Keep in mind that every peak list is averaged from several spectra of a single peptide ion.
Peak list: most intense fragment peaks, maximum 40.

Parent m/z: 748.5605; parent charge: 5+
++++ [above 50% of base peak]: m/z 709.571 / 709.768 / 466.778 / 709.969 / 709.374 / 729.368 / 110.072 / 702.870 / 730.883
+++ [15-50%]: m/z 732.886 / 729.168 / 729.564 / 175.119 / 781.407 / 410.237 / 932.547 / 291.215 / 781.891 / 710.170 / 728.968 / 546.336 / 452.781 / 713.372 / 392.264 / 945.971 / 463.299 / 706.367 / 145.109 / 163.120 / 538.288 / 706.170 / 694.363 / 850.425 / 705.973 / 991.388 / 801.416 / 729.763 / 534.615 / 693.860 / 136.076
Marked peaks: y1 (175.119), b4²⁺ (410.237), b5 (932.547), b5²⁺ (466.778), b9²⁺ (702.870), b9-H2O²⁺ (693.860), p-H3PO4⁵⁺ (728.968), internal-PPTIE (538.288), Imm-H (110.072), tag ion (145.109), b9-H2O²⁺ 13C (694.363), p-H3PO4⁵⁺ 13C (729.168), p-H3PO4⁵⁺ 13C2 (729.368), p-H3PO4⁵⁺ 13C3 (729.564)
Candidate: [iTRAQ4plex]-C[Carbamidomethyl]IEK[iTRAQ4plex]IPC[Carbamidomethyl]SQPPTIEHGSINLPRS[Phospho]S[Phospho]EERR, probability 10%; else [iTRAQ4plex]-C[Carbamidomethyl]IEK[iTRAQ4plex]IPC[Carbamidomethyl]SQPPTIEHGS[Phospho]INLPRS[Phospho]SEERR, probability 10%; else [iTRAQ4plex]-C[Carbamidomethyl]IEK[iTRAQ4plex]IPC[Carbamidomethyl]SQPPTIEHGS[Phospho]INLPRSS[Phospho]EERR, probability 10%; else [iTRAQ4plex]-C[Carbamidomethyl]IEK[iTRAQ4plex]IPC[Carbamidomethyl]S[Phospho]QPPTIEHGSINLPRS[Phospho]SEERR, probability 5%; else anything else, probability 65%
Localization is not certain.

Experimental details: Species of origin: Mus musculus. The fragmentation method was HCD.